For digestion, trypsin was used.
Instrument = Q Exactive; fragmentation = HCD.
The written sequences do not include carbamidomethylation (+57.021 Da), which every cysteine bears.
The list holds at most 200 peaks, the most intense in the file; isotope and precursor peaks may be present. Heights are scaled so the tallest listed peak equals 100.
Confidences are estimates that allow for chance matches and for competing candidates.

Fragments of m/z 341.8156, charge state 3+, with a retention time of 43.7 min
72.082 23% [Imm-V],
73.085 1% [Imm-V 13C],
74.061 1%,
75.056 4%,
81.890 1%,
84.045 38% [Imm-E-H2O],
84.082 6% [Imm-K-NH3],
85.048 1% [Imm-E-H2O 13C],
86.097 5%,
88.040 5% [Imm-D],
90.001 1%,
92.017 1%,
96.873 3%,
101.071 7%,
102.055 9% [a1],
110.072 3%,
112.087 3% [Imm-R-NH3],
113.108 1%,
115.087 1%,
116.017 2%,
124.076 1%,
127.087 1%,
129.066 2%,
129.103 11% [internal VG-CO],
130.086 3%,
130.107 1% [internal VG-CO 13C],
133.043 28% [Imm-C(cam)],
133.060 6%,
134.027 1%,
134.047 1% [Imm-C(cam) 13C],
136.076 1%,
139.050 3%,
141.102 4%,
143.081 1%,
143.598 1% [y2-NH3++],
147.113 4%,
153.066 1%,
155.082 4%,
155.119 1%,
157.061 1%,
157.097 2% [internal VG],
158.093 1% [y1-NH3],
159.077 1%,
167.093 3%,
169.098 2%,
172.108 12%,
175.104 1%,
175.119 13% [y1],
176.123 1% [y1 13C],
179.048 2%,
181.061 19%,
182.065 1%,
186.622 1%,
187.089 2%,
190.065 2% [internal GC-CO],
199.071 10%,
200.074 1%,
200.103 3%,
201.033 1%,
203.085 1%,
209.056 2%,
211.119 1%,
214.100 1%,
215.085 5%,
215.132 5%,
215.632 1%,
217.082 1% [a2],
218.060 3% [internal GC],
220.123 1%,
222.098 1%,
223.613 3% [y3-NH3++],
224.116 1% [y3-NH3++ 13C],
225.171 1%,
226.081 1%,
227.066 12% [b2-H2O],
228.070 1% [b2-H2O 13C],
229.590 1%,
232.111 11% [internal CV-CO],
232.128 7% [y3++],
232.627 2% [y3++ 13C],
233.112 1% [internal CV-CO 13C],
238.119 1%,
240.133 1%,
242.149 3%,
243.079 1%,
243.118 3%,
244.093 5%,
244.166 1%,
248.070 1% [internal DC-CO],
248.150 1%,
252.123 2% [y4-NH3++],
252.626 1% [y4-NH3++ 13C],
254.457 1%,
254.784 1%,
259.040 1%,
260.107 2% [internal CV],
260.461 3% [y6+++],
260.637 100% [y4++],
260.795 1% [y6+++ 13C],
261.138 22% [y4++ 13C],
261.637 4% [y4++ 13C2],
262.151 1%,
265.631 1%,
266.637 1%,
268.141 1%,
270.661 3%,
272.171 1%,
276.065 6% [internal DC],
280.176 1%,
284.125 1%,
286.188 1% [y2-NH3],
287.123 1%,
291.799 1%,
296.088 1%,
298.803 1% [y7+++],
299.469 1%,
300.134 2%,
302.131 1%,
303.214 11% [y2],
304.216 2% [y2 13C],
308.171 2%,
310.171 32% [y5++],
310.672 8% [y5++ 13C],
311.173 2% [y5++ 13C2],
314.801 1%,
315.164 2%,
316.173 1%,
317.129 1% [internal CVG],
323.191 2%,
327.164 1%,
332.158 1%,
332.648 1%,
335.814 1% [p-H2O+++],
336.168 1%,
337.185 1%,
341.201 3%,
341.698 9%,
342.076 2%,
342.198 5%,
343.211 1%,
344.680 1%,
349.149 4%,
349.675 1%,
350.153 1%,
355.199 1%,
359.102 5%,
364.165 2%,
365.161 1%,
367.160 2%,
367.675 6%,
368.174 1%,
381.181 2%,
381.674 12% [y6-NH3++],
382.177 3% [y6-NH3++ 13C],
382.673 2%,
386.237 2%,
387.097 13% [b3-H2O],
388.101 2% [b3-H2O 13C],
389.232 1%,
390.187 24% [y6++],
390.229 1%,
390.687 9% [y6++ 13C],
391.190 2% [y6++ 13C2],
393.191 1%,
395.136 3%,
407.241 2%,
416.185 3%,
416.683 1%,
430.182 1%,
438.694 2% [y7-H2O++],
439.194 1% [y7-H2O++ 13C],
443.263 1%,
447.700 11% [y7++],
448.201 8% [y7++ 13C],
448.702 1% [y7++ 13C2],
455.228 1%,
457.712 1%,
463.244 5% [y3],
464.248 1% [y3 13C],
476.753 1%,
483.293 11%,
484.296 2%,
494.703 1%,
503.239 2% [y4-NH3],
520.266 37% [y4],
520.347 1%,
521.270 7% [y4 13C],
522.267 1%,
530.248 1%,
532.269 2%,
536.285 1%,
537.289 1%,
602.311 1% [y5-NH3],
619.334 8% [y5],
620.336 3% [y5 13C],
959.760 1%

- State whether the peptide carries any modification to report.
  No, there is none to report.

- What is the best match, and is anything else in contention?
  EDCVGCKR
Confidence: 99%
Runners-up: none